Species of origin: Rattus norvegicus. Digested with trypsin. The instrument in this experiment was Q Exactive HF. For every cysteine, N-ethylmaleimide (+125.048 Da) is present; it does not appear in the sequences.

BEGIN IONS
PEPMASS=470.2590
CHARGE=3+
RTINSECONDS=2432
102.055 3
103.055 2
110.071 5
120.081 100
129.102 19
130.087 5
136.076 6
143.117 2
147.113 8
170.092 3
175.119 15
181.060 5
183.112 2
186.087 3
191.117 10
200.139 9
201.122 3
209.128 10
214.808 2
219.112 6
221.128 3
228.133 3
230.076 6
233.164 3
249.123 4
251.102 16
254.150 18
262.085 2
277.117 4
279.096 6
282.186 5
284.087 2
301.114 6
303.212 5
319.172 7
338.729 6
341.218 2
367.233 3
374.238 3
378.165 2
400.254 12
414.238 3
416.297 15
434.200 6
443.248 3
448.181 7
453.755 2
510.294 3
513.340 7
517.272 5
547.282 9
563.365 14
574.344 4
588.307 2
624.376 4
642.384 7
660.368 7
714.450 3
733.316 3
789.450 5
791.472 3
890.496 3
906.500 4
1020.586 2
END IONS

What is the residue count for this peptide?
Residues: 11.

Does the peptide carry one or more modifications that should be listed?
Modified: yes (oxidation on M2).

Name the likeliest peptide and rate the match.
NM[+15.9949]KLDDLFLKR
Certainty: confident

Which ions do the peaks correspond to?
mz,ion
120.081,immonium F
175.119,y1
200.139,y3-NH3^2
262.085,b2
282.186,y4^2
303.212,y2
338.729,y5^2
416.297,y3
453.755,y7^2
510.294,y8^2
563.365,y4
574.344,y9^2
733.316,b6
791.472,y6
906.500,y7

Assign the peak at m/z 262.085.
The ion b2 accounts for m/z 262.085: the first 2 residues (NM), charge 1+.

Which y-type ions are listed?
y1, y2, y3, y4, y5, y6, y7, y8 and y9.